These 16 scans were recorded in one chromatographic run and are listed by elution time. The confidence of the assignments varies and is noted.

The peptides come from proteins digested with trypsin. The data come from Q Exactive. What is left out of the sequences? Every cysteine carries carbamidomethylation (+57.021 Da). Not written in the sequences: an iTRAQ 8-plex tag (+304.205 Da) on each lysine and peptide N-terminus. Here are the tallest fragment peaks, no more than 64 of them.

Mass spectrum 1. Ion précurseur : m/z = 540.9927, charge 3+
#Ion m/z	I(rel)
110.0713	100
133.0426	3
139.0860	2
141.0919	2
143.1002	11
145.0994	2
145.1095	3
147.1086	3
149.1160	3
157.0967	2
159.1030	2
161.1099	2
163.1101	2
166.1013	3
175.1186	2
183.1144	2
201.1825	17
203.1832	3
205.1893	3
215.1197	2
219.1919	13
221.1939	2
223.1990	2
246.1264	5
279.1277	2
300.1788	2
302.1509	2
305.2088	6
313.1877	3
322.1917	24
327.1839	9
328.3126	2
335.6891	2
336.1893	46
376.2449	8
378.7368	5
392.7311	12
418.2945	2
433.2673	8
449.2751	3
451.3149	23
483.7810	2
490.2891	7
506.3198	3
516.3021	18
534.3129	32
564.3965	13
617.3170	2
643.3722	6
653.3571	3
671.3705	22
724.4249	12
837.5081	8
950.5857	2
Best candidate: AGTHILCIK
Certainty: near certain
Modified residues: only the fixed ones; Molecular formula: C58[13C]14H125N19[15N]2O18S; Neutral mass: 1619.956 Da; Residues the ladder does not order: none
What each peak is:
* 110.0713 = imm(H)
* 133.0426 = imm(C(cam))
* 305.2088 = intact tag
* 327.1839 = b4-H2O++
* 336.1893 = b4++
* 376.2449 = b1
* 392.7311 = b5++
* 433.2673 = b2
* 449.2751 = b6++
* 451.3149 = y1
* 506.3198 = a3
* 516.3021 = b3-H2O
* 534.3129 = b3
* 564.3965 = y2
* 643.3722 = a4
* 653.3571 = b4-H2O
* 671.3705 = b4
* 724.4249 = y3
* 837.5081 = y4
* 950.5857 = y5

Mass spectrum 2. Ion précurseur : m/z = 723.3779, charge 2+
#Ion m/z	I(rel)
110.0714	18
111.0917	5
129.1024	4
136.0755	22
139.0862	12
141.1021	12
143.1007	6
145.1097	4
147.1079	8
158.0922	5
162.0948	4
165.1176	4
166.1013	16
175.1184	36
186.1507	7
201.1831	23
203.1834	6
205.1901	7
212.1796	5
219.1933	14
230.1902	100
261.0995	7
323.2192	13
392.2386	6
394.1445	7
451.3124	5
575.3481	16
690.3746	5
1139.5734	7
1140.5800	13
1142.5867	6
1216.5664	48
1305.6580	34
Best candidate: unknown
Neutral mass: 1444.741 Da

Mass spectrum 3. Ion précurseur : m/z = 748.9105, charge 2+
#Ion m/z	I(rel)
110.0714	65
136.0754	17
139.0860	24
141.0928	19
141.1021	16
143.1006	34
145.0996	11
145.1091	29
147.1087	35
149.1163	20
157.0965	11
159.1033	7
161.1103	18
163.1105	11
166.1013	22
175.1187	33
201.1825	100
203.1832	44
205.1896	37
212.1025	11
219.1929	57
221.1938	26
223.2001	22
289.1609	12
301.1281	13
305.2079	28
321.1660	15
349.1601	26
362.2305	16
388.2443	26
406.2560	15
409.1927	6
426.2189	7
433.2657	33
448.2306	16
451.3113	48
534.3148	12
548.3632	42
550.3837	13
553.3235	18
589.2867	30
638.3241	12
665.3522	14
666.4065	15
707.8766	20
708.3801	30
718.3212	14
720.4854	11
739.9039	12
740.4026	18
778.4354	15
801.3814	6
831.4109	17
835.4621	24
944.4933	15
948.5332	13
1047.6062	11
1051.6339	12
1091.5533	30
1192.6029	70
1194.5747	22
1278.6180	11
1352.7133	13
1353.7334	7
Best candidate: TFLLEYHNR
Certainty: near certain
Modified residues: only the fixed ones; Molecular formula: C62[13C]7H105N18[15N]O18; Neutral mass: 1495.806 Da; Residues the ladder does not order: none
What each peak is:
* 110.0714 = imm(H)
* 136.0754 = imm(Y)
* 175.1187 = y1
* 289.1609 = y2
* 406.2560 = b1
* 409.1927 = y3-NH3
* 426.2189 = y3
* 553.3235 = b2
* 589.2867 = y4
* 666.4065 = b3
* 718.3212 = y5
* 739.9039 = prec-H2O++
* 740.4026 = prec-NH3++
* 831.4109 = y6
* 944.4933 = y7
* 1091.5533 = y8

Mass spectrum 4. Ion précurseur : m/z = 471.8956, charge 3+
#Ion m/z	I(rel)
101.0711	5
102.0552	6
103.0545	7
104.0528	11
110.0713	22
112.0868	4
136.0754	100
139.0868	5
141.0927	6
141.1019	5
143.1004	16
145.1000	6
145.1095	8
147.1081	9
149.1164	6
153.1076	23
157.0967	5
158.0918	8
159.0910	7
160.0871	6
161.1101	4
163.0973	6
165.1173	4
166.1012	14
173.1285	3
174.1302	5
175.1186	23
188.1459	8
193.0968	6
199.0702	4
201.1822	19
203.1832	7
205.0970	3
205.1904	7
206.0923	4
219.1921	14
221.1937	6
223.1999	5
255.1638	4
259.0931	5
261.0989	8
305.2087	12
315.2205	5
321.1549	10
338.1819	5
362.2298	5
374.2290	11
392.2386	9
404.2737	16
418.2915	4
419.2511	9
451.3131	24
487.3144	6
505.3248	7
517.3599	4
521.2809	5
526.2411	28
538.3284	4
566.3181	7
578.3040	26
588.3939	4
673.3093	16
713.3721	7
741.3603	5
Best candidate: SEGYFGMYR
Certainty: near certain
Modified residues: only the fixed ones; Molecular formula: C57[13C]7H92N15[15N]O18S; Neutral mass: 1412.665 Da; Residues the ladder does not order: G6-M7
What each peak is:
* 102.0552 = imm(E)
* 104.0528 = imm(M)
* 112.0868 = imm(R-NH3)
* 136.0754 = imm(Y)
* 158.0918 = y1-NH3
* 175.1186 = y1
* 305.2087 = intact tag
* 321.1549 = y2-NH3
* 338.1819 = y2
* 392.2386 = b1
* 521.2809 = b2
* 526.2411 = y4
* 578.3040 = b3
* 673.3093 = y5
* 713.3721 = a4
* 741.3603 = b4

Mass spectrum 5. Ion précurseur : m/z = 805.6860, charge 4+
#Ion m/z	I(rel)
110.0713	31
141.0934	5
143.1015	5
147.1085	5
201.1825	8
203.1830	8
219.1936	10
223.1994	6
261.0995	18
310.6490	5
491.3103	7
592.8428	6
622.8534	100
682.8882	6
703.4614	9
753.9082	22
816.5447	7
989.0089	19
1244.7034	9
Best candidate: SVIVLHACAHNPTGVDPRPEQWK
Certainty: very likely
Modified residues: only the fixed ones; Molecular formula: C129[13C]14H227N41[15N]2O39S; Source protein: Aspartate aminotransferase (GOT2, A0A7R5U4W7); Location: 154-176; Neutral mass: 3218.715 Da; Residues the ladder does not order: S1-V2, I3-V4, H6-C8, A9-N11, P12-D16, P17-K23
What each peak is:
* 110.0713 = imm(H)
* 491.3103 = b2
* 592.8428 = b8++
* 622.8534 = y7++
* 703.4614 = b4
* 753.9082 = b11++
* 816.5447 = b5
* 1244.7034 = y7

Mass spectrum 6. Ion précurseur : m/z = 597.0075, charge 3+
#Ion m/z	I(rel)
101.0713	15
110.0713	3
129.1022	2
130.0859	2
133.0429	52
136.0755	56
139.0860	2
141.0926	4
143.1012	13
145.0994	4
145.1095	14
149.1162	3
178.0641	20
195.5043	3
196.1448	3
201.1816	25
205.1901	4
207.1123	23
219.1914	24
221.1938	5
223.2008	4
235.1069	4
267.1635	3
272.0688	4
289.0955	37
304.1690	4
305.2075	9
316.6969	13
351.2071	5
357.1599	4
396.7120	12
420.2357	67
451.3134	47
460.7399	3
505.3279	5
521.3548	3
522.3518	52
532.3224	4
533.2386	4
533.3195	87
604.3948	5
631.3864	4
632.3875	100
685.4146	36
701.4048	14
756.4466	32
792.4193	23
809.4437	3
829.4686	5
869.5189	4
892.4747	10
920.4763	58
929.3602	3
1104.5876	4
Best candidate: unknown
Neutral mass: 1788.001 Da

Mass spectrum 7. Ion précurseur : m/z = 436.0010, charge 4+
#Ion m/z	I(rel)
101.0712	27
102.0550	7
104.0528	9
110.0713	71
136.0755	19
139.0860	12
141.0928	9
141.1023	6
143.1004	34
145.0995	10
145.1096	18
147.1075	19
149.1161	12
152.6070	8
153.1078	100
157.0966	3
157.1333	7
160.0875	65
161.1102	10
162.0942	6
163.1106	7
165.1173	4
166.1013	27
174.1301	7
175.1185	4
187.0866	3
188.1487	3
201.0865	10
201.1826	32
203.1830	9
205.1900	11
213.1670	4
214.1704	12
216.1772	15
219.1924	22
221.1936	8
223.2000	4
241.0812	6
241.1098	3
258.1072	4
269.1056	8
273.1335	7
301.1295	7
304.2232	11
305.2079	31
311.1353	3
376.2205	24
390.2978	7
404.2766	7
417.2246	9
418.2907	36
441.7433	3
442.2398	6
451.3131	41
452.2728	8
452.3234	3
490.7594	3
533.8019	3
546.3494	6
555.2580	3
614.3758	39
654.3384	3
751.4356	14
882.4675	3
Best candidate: LQEALMHYK
Certainty: near certain
Modified residues: only the fixed ones; Molecular formula: C65[13C]14H129N19[15N]2O20S; Neutral mass: 1739.975 Da; Residues the ladder does not order: A4-L5
What each peak is:
* 101.0712 = imm(Q)
* 102.0550 = imm(E)
* 104.0528 = imm(M)
* 110.0713 = imm(H)
* 136.0755 = imm(Y)
* 305.2079 = intact tag
* 376.2205 = y3++
* 390.2978 = a1
* 418.2907 = b1
* 441.7433 = y4++
* 451.3131 = y1
* 533.8019 = y6++
* 546.3494 = b2
* 614.3758 = y2
* 751.4356 = y3
* 882.4675 = y4

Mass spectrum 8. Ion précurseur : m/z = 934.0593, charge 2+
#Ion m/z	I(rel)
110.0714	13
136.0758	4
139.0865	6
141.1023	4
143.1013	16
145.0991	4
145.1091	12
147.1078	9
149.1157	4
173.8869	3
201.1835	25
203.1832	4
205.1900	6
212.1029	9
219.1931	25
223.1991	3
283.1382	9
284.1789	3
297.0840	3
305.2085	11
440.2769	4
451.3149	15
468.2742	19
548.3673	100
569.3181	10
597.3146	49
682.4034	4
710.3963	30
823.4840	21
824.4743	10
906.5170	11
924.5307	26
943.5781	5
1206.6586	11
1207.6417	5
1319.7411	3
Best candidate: YEILTPNAIPK
Certainty: near certain
Modified residues: only the fixed ones; Molecular formula: C73[13C]14H143N19[15N]2O23; Neutral mass: 1866.104 Da; Residues the ladder does not order: P6-A8
What each peak is:
* 136.0758 = imm(Y)
* 212.1029 = internal PN
* 283.1382 = internal PNA
* 305.2085 = intact tag
* 440.2769 = a1
* 451.3149 = y1
* 468.2742 = b1
* 548.3673 = y2
* 569.3181 = a2
* 597.3146 = b2
* 682.4034 = a3
* 710.3963 = b3
* 823.4840 = b4
* 906.5170 = b5-H2O
* 924.5307 = b5
* 943.5781 = y6
* 1206.6586 = b8
* 1319.7411 = b9

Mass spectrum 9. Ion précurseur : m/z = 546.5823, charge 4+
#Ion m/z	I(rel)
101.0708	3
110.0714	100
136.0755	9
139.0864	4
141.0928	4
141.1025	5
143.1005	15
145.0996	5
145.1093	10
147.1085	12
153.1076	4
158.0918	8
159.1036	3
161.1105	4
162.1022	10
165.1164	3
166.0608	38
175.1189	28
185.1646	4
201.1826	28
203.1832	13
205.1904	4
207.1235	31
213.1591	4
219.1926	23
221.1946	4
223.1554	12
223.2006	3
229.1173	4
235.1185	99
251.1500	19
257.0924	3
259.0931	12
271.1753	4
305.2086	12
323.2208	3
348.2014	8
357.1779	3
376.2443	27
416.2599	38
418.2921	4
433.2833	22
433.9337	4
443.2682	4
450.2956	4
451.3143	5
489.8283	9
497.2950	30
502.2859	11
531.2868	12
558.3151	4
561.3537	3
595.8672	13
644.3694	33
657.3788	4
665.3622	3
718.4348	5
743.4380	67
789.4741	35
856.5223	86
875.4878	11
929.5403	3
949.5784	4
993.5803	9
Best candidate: AGKLDPHLVLDQLR
Certainty: near certain
Modified residues: only the fixed ones; Molecular formula: C84[13C]14H167N27[15N]2O26; Neutral mass: 2182.300 Da; Residues the ladder does not order: G2-K3, D5-P6, Q12-L13
What each peak is:
* 101.0708 = imm(Q)
* 110.0714 = imm(H)
* 158.0918 = y1-NH3
* 175.1189 = y1
* 185.1646 = internal LV-CO
* 207.1235 = internal PH-CO
* 213.1591 = internal LV
* 223.1554 = internal HL-CO
* 229.1173 = internal LD
* 235.1185 = internal PH
* 251.1500 = internal HL
* 271.1753 = y2-NH3
* 348.2014 = internal PHL
* 357.1779 = internal LDQ
* 376.2443 = b1
* 416.2599 = y3
* 433.2833 = b3++
* 443.2682 = b7+++
* 489.8283 = b4++
* 497.2950 = y8++
* 531.2868 = y4
* 595.8672 = b6++
* 644.3694 = y5
* 718.4348 = internal GKLD
* 743.4380 = y6
* 856.5223 = y7
* 993.5803 = y8

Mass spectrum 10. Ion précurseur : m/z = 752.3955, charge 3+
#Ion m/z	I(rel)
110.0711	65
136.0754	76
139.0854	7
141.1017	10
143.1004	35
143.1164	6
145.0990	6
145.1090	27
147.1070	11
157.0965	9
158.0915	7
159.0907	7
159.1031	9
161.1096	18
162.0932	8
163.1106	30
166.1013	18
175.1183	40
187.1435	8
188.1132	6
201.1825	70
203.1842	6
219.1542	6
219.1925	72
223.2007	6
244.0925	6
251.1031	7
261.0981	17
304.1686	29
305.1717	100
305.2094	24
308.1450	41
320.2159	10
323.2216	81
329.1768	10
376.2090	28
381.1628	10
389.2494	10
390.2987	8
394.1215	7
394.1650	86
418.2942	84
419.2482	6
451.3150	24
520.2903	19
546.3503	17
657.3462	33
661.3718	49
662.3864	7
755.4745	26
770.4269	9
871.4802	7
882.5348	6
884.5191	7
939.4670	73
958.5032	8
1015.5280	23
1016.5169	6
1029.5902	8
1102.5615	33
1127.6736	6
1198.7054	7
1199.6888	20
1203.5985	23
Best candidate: LQDYDITSGSTIHMTLR
Certainty: very likely
Modified residues: only the fixed ones; Molecular formula: C90[13C]7H159N26[15N]O32S; Source protein: Ubiquitin-like protein 1 (ISG15, A0A7U3NG54); Location: 135-151; Neutral mass: 2254.165 Da; Residues the ladder does not order: Y4-D5, T15-L16
What each peak is:
* 110.0711 = imm(H)
* 136.0754 = imm(Y)
* 158.0915 = y1-NH3
* 175.1183 = y1
* 305.2094 = intact tag
* 329.1768 = y5++
* 389.2494 = y3
* 390.2987 = a1
* 394.1215 = internal DYD
* 418.2942 = b1
* 520.2903 = y4
* 546.3503 = b2
* 657.3462 = y5
* 661.3718 = b3
* 770.4269 = y6
* 871.4802 = y7
* 939.4670 = b5
* 958.5032 = y8
* 1015.5280 = y9
* 1102.5615 = y10
* 1203.5985 = y11

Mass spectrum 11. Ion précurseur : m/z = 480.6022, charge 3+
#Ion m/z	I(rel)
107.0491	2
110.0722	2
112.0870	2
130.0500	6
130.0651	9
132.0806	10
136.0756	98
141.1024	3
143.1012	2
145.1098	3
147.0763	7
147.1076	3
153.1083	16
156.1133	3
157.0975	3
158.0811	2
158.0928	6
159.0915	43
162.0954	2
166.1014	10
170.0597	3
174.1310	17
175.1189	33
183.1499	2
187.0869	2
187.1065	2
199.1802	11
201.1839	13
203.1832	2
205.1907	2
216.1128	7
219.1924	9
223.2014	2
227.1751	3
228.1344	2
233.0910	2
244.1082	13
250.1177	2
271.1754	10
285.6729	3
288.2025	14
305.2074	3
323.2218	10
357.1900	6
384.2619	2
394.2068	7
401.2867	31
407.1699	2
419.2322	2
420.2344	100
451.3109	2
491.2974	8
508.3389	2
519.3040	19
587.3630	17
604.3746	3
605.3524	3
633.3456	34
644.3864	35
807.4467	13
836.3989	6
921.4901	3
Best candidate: DVNYGWLIR
Certainty: toss-up
Next best: DVNYGWIIR [toss-up]
The I/L forms fit the peaks equally well.
Neutral mass: 1438.785 Da
What each peak is, assuming the first:
* 112.0870 = imm(R-NH3)
* 136.0756 = imm(Y)
* 158.0928 = y1-NH3
* 159.0915 = imm(W)
* 175.1189 = y1
* 199.1802 = internal LI-CO
* 216.1128 = internal GW-CO
* 227.1751 = internal LI
* 244.1082 = internal GW
* 271.1754 = y2-NH3
* 285.6729 = y4-NH3++
* 288.2025 = y2
* 357.1900 = internal GWL
* 384.2619 = y3-NH3
* 401.2867 = y3
* 407.1699 = internal YGW
* 420.2344 = b1
* 519.3040 = b2
* 587.3630 = y4
* 605.3524 = a3
* 633.3456 = b3
* 644.3864 = y5
* 807.4467 = y6
* 836.3989 = b5-NH3
* 921.4901 = y7

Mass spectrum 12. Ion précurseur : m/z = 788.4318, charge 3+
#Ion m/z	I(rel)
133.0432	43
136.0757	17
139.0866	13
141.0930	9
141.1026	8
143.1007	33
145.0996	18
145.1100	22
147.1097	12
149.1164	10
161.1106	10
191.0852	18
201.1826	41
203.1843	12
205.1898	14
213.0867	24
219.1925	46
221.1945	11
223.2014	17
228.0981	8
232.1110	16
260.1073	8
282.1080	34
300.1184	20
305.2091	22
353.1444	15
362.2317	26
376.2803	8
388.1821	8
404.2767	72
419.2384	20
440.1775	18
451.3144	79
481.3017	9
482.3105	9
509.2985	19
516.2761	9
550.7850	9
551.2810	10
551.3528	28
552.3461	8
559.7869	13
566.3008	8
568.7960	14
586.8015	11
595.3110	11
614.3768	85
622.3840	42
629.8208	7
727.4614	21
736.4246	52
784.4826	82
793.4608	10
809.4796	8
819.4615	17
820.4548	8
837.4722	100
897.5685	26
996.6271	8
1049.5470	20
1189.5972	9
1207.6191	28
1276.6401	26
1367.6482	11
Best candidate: VFANTPDSACVIGLYK
Certainty: near certain
Modified residues: only the fixed ones; Molecular formula: C93[13C]14H171N25[15N]2O30S; Source protein: ATP-dependent 6-phosphofructokinase (PFK, A0A142G5I6); Location: 699-714; Neutral mass: 2362.274 Da; Residues the ladder does not order: P6-D7, S8-A9
What each peak is:
* 133.0432 = imm(C(cam))
* 136.0757 = imm(Y)
* 213.0867 = internal PD
* 282.1080 = internal PDS-H2O
* 300.1184 = internal PDS
* 305.2091 = intact tag
* 376.2803 = a1
* 404.2767 = b1
* 451.3144 = y1
* 551.3528 = b2
* 614.3768 = y2
* 622.3840 = b3
* 727.4614 = y3
* 736.4246 = b4
* 784.4826 = y4
* 809.4796 = a5
* 819.4615 = b5-H2O
* 820.4548 = b5-NH3
* 837.4722 = b5
* 897.5685 = y5
* 996.6271 = y6
* 1049.5470 = b7
* 1189.5972 = b9-H2O
* 1207.6191 = b9
* 1367.6482 = b10

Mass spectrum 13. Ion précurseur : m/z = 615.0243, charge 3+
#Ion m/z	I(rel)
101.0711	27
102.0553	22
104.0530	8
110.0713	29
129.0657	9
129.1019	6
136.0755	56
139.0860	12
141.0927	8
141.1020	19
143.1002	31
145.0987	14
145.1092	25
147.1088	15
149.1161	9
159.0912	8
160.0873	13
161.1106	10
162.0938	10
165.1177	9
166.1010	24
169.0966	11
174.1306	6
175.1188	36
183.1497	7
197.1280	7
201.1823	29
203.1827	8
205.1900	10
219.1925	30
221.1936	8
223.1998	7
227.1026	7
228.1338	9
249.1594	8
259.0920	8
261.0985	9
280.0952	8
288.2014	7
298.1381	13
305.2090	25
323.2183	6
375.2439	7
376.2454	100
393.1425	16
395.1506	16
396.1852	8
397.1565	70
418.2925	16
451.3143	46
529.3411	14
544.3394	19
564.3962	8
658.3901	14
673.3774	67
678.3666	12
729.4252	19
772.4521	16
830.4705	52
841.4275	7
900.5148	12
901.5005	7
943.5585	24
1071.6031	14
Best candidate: APAEVQITAEQLLR
Certainty: near certain
Modified residues: only the fixed ones; Molecular formula: C74[13C]7H139N22[15N]O25; Neutral mass: 1842.051 Da; Residues the ladder does not order: P2-A3, Q11-L12
What each peak is:
* 101.0711 = imm(Q)
* 102.0553 = imm(E)
* 175.1188 = y1
* 288.2014 = y2
* 298.1381 = internal PAE
* 376.2454 = b1
* 529.3411 = y4
* 544.3394 = b3
* 658.3901 = y5
* 673.3774 = b4
* 729.4252 = y6
* 772.4521 = b5
* 830.4705 = y7
* 900.5148 = b6
* 943.5585 = y8
* 1071.6031 = y9

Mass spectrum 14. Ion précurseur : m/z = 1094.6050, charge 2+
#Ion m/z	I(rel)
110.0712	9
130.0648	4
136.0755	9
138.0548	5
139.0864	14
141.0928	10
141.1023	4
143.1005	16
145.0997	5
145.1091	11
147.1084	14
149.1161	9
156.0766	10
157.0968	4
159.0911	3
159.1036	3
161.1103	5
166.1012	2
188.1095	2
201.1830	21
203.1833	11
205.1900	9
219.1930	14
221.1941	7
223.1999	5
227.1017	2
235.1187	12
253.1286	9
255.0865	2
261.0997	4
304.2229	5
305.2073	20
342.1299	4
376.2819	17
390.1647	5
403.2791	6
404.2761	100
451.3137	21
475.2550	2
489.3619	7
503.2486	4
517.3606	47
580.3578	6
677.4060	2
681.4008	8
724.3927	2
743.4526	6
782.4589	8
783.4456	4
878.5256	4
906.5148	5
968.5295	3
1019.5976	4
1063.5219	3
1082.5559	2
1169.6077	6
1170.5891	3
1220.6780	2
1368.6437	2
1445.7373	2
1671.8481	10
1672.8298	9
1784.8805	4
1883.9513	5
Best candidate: VLPEYLSNWTTEK
Certainty: near certain
Modified residues: only the fixed ones; Molecular formula: C87[13C]14H158N22[15N]2O29; Source protein: Apoptosis-inducing factor 1, mitochondrial (A0A1I9J7Y8); Location: 352-364; Neutral mass: 2187.195 Da; Residues the ladder does not order: P3-E4
What each peak is:
* 136.0755 = imm(Y)
* 159.0911 = imm(W)
* 227.1017 = internal PE
* 305.2073 = intact tag
* 376.2819 = a1
* 390.1647 = internal PEY
* 404.2761 = b1
* 451.3137 = y1
* 489.3619 = a2
* 503.2486 = internal LPEY
* 517.3606 = b2
* 580.3578 = y2
* 681.4008 = y3
* 743.4526 = b4
* 782.4589 = y4
* 878.5256 = a5
* 906.5148 = b5
* 968.5295 = y5
* 1019.5976 = b6
* 1082.5559 = y6
* 1169.6077 = y7
* 1220.6780 = b8
* 1445.7373 = y9
* 1671.8481 = y11

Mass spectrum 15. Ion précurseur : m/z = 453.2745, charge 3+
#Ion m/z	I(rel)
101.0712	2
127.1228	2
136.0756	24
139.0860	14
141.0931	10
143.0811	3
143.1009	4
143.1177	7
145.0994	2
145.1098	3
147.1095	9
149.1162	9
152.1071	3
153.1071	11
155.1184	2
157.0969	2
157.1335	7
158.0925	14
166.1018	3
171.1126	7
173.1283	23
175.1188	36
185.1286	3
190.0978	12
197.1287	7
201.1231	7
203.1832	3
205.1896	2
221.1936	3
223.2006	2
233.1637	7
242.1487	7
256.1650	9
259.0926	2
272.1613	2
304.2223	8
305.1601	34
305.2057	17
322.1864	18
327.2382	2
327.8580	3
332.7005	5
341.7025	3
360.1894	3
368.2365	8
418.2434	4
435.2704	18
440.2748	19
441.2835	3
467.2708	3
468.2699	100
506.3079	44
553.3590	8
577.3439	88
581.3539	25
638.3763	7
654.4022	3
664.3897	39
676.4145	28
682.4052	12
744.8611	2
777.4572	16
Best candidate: YLTVAAIFR
Certainty: near certain
Modified residues: only the fixed ones; Molecular formula: C58[13C]7H104N15[15N]O15; Neutral mass: 1356.802 Da; Residues the ladder does not order: none
What each peak is:
* 136.0756 = imm(Y)
* 143.0811 = internal AA
* 143.1177 = internal VA-CO
* 157.1335 = internal AI-CO
* 158.0925 = y1-NH3
* 171.1126 = internal VA
* 173.1283 = internal TV-CO
* 175.1188 = y1
* 185.1286 = internal AI
* 201.1231 = internal TV
* 242.1487 = internal VAA
* 256.1650 = internal AAI
* 272.1613 = internal TVA
* 305.1601 = y2-NH3
* 322.1864 = y2
* 418.2434 = y3-NH3
* 435.2704 = y3
* 440.2748 = a1
* 468.2699 = b1
* 506.3079 = y4
* 553.3590 = a2
* 577.3439 = y5
* 581.3539 = b2
* 664.3897 = b3-H2O
* 676.4145 = y6
* 682.4052 = b3
* 777.4572 = y7

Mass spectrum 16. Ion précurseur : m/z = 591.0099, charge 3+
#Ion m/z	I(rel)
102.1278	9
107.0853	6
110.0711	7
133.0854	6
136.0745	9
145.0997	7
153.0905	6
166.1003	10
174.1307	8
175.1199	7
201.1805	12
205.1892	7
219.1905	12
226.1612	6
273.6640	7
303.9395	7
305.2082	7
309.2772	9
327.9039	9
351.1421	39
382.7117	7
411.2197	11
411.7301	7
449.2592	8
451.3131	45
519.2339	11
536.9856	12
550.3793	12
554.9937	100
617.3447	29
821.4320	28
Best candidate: unknown
Neutral mass: 1770.008 Da